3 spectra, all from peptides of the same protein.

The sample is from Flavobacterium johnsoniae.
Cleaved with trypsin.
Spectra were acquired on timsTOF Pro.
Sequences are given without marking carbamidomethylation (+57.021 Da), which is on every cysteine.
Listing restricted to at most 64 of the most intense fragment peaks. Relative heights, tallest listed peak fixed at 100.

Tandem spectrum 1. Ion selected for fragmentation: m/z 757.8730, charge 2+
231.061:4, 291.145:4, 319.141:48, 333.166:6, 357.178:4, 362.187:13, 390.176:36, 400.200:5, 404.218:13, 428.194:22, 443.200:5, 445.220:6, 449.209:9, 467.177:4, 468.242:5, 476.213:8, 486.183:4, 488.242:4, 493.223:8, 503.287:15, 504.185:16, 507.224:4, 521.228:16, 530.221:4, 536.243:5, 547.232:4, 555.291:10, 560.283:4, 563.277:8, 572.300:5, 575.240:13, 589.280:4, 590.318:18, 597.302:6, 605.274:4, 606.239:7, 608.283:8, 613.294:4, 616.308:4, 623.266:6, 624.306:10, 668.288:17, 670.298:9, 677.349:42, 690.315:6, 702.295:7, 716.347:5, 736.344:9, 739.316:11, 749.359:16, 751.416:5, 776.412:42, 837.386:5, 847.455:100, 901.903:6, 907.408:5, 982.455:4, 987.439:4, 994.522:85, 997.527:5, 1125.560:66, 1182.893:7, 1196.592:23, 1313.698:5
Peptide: GFNAMFAVSSVDAAK - 99%
Fragment ions: a3 (291.145), b3 (319.141), internal VDAA (357.178), b4 (390.176), y4 (404.218), a5 (493.223), y5 (503.287), b5-NH3 (504.185), b5 (521.228), y11²⁺ (563.277), y6-H2O (572.300), y6 (590.318), b6 (668.288), y7 (677.349), b7 (739.316), precursor-NH3²⁺ (749.359), y8 (776.412), y9 (847.455), b9-H2O (907.408), y10 (994.522), y11 (1125.560), y12 (1196.592)

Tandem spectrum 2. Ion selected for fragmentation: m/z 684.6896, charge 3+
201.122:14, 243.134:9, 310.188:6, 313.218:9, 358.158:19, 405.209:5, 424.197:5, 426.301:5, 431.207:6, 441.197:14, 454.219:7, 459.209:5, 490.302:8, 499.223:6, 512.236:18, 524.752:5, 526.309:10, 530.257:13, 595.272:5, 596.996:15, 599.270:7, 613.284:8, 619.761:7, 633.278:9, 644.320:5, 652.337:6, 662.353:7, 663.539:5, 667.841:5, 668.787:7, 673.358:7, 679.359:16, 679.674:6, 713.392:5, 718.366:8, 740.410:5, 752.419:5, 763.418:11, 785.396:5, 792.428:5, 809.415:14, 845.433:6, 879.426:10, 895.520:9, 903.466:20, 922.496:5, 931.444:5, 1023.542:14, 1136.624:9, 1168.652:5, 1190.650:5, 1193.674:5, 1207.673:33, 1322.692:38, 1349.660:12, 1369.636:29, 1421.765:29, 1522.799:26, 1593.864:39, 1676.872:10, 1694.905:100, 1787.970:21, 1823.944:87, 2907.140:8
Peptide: DLETATVDAITLFGDKNTK - 99%
Fragment ions: a2 (201.122), internal LE (243.134), b3 (358.158), y7²⁺ (405.209), b4-H2O (441.197), b4 (459.209), y4 (490.302), b5-H2O (512.236), b6-H2O (613.284), y6 (662.353), y7 (809.415), y17-H2O²⁺ (903.466), y8 (922.496), y9 (1023.542), y10 (1136.624), y11-NH3 (1190.650), y11 (1207.673), y12 (1322.692), y13 (1421.765), y14 (1522.799), y15 (1593.864), y16-H2O (1676.872), y16 (1694.905), y17 (1823.944)

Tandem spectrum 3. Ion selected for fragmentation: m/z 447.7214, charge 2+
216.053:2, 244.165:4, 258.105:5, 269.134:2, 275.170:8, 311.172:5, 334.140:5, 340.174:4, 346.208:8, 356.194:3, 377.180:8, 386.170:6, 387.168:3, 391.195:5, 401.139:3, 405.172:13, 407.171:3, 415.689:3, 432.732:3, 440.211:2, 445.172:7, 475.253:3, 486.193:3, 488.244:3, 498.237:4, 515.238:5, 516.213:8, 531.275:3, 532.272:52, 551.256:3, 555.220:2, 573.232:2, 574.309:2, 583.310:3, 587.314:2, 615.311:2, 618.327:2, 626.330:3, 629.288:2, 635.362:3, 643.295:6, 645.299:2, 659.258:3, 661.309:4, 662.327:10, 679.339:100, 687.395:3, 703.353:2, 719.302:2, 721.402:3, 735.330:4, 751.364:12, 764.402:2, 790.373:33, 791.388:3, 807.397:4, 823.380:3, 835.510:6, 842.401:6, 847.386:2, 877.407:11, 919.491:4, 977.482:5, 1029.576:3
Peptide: SQFGEAQK - 99%
Fragment ions: y2 (275.170), internal FGE (334.140), y6²⁺ (340.174), y3 (346.208), y4 (475.253), y5 (532.272), y6 (679.339), y7-NH3 (790.373), y7 (807.397)

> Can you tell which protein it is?
Type I restriction enzyme endonuclease subunit (Fjoh_4396, A5FBL4).

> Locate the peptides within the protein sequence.
SQFGEAQK (418-425), GFNAMFAVSSVDAAK (543-557), DLETATVDAITLFGDKNTK (707-725).

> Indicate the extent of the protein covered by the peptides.
42 of 1038 residues, which is 4%.